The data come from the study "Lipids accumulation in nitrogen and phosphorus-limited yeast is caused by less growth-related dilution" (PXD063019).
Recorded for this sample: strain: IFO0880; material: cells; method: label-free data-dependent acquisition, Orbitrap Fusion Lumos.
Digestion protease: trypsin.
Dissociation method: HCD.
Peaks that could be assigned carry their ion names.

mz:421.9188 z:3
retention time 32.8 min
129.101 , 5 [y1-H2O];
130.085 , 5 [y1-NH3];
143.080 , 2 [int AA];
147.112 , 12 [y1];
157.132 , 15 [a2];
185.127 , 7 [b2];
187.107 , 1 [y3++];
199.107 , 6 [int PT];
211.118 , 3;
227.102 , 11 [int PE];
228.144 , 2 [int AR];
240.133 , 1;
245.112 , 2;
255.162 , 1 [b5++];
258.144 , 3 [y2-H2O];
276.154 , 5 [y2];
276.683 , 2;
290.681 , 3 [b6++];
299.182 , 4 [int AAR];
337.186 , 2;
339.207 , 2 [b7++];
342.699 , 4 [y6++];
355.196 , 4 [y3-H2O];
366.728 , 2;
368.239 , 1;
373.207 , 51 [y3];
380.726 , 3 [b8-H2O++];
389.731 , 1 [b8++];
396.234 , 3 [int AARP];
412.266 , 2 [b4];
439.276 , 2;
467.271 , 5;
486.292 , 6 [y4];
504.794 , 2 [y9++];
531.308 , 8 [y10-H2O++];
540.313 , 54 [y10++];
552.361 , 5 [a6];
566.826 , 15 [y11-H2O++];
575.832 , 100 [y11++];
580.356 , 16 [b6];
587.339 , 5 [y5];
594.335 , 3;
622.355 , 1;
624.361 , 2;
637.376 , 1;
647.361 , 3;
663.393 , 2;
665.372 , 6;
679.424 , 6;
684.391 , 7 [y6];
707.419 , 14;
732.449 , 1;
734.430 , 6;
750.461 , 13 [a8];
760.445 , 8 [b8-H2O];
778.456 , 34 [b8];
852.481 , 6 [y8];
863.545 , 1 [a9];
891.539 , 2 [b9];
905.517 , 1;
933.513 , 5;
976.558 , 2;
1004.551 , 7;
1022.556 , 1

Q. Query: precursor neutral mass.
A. 1262.735 Da, obtained as 3 × (m/z − 1.00728).

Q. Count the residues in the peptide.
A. The peptide is 12 residues long.

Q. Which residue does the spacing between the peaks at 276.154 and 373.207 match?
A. That is a gap of 97.053, so it matches proline (P) (residue mass 97.053).

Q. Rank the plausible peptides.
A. LAARPAPTLPEK
Certainty: confident

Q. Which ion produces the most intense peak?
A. That's y11++ at m/z 575.832, in other words the last 11 residues (AARPAPTLPEK), charge 2+.

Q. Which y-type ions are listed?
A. y1, y2, y3, y4, y5, y6, y8, y9, y10 and y11.